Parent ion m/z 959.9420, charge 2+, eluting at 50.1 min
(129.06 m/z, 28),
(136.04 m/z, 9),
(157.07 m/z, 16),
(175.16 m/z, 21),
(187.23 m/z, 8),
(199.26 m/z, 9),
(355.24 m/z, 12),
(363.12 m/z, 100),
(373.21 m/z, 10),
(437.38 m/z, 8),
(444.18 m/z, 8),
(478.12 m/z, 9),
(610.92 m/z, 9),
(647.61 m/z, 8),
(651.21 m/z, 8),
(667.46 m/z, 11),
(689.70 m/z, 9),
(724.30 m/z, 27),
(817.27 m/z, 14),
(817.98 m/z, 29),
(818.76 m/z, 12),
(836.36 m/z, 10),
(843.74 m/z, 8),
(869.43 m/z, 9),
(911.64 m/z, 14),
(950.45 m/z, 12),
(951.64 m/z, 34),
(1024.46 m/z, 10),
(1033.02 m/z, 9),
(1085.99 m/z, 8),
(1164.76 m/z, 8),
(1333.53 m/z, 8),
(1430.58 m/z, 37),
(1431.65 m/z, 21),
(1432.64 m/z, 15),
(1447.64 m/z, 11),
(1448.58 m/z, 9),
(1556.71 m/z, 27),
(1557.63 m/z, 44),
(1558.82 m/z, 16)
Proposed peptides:
#1 GVESVPNYFYREDGMR (probable)
Elemental formula: C84H123N23O27S; Calculated mass: 1917.8679 Da; Precursor mass error: +0.8 ppm; Bonds covered: 7 of 15; Protein's organism: Xenopus laevis; Observed mass: 1917.869 Da; Order taken from the database: G1-V2, P6-E12, G14-M15
Fragment annotation: y3+ at 363.12, y11-NH3+ at 1430.58, a2+ at 129.06, y11++ at 724.30, b13+ at 1556.71, y1+ at 175.16, y11-NH3+ iso1 at 1431.65, b2+ at 157.07, y13++ at 817.27, b4-H2O+ at 355.24, y11+ at 1447.64, b4+ at 373.21, y4+ at 478.12, y11+ iso1 at 1448.58, imm Y at 136.04, y10-NH3+ at 1333.53, a5+ at 444.18

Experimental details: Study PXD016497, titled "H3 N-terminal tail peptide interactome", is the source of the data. Sample organism: Xenopus laevis. Experimental condition: material: egg extract; extract: biotinylated H3.3 N-terminal tail peptide pull-down, streptavidin beads. Proteolysis was carried out with trypsin. The spectra come from Orbitrap Fusion, and fragmentation was by HCD. The fragment scans are low resolution (about ±0.5 m/z).